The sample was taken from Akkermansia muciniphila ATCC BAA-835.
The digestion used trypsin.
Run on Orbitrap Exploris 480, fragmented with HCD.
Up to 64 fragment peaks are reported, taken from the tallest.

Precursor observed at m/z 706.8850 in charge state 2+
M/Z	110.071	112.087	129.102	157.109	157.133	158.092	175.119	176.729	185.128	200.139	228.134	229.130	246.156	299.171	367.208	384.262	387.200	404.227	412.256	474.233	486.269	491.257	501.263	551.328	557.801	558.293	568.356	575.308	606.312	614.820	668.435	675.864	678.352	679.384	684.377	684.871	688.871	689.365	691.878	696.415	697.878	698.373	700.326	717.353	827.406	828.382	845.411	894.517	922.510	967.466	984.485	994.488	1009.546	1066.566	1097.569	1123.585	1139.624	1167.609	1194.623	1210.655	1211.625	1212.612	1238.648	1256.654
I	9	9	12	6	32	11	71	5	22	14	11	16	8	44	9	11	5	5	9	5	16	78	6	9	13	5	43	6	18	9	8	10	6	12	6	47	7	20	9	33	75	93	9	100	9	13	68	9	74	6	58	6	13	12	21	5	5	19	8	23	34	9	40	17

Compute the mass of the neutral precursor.
1411.755 Da, from (m/z − 1.00728) × 2.

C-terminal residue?
R = arginine.

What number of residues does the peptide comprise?
Number of residues: 13.

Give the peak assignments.
y1 +R (175.119), y2 +A (246.156), y4 +GT (404.227), y5 +S (491.257), y7 +PE (717.353), y8 +Q (845.411), y9(2+) +R (501.263), y10(2+) +I (557.801), y11(2+) +N (614.820), b2 +AL (185.128), b3 +N (299.171), b4 +I (412.256), b5 +R (568.356), b6 +Q (696.415), b8 +PE (922.510), b9 +S (1009.546), b10 +G (1066.566), b11 +T (1167.609), b12 +A (1238.648), y1-H2O (157.109), y1-NH3 (158.092), y2-NH3 (229.130), y4-NH3 (387.200), y5-NH3 (474.233), y7-NH3 (700.326), y8-H2O (827.406), y8-NH3 (828.382), y9-NH3 (984.485), y10-NH3 (1097.569), y11-NH3(2+) (606.312), b5-NH3 (551.328), b6-NH3 (679.384), b11-H2O(2+) (575.308), a2 (157.133), a4 (384.262), a8 (894.517), a11 (1139.624), a12 (1210.655), precursor-H2O(2+) (697.878), precursor-NH3(2+) (698.373), int(LN-CO) (200.139), int(LN) (228.134), immonium R-NH3 (112.087)

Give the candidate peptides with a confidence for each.
ALNIRQPESGTAR
Confidence: confident

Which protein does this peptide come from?
Carbamoyl phosphate synthase large chain (carB_2, A0A6N2T1A2), residues 677 to 689; number of other genes with the same peptide: 1.

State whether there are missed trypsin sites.
The chain stayed uncut after R5, which makes 1.

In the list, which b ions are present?
b2, b3, b4, b5, b6, b8, b9, b10, b11 and b12.